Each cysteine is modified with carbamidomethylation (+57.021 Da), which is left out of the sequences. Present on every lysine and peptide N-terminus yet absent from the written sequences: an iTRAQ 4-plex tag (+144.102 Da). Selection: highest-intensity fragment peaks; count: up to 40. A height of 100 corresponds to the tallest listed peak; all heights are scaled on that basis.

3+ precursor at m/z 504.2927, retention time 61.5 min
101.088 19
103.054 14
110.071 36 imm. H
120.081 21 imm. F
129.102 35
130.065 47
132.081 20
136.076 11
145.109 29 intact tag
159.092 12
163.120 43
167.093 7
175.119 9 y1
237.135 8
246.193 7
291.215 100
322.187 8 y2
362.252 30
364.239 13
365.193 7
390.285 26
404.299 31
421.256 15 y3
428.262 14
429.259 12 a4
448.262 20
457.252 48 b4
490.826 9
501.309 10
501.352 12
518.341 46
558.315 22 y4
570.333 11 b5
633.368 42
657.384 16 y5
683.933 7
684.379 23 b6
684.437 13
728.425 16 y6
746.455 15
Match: GSPAINVAVHVFR (0.99)
Mods: only the fixed ones; Molecular formula: C66[13C]3H111N20[15N]O17; Mass error: +1.6 ppm; Matched intensity: 30%; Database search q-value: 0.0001; Organism: Homo sapiens; Order not fixed by the main ion series: G1-A4

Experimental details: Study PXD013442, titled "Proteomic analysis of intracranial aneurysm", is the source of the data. Source species: Homo sapiens. Recorded for this sample: material: brain vessel tissue; groups in itraq mix: control and three intracranial aneurysm subgroups (pooled). The peptides result from digestion with trypsin. Spectra were acquired by HCD fragmentation; the instrument was LTQ Orbitrap.